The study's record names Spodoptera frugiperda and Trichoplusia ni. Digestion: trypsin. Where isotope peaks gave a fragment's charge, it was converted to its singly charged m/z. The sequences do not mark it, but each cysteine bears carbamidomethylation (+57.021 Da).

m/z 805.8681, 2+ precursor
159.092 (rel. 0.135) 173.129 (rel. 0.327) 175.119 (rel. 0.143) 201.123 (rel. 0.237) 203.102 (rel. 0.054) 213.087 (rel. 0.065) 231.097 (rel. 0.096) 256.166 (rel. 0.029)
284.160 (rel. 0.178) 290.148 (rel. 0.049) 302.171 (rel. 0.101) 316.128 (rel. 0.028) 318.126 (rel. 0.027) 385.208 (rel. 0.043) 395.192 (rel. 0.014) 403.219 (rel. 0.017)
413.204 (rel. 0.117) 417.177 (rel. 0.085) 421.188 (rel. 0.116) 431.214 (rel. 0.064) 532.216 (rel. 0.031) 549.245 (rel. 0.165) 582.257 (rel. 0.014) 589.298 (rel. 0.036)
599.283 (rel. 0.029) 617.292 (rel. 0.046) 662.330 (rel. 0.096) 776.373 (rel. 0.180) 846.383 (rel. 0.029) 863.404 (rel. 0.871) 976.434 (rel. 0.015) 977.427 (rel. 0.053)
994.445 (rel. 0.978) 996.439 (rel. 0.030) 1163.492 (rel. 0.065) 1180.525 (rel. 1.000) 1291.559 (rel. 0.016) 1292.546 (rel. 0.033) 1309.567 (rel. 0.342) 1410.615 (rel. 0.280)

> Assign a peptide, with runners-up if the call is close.
* SLTEWMSNIQMDR, probability 0.99

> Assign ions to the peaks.
175.119,y1
290.148,y2
421.188,y3
549.245,y4
662.330,y5
776.373,y6
863.404,y7
994.445,y8
1180.525,y9
1309.567,y10
1410.615,y11
201.123,b2
302.171,b3
431.214,b4
617.292,b5
532.216,y4-NH3
846.383,y7-NH3
976.434,y8-H2O
977.427,y8-NH3
1163.492,y9-NH3
582.257,y9-NH3^2+
1291.559,y10-H2O
1292.546,y10-NH3
284.160,b3-H2O
413.204,b4-H2O
599.283,b5-H2O
173.129,a2
403.219,a4
589.298,a5
203.102,int(TE-CO)
213.087,int(TE-H2O)
231.097,int(TE)
316.128,int(EW)
318.126,int(WM)
417.177,int(TEW)
159.092,imm. W

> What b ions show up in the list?
b2, b3, b4 and b5.

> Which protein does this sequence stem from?
Zinc finger matrin-type protein CG9776-like (LOC113506645, A0A7E5WYE6, Trichoplusia ni), residues 529 to 541 (other genes whose proteins hold it: 1).

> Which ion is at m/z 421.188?
Assignment for m/z 421.188: y3, i.e. the last 3 residues (MDR), charge 1+.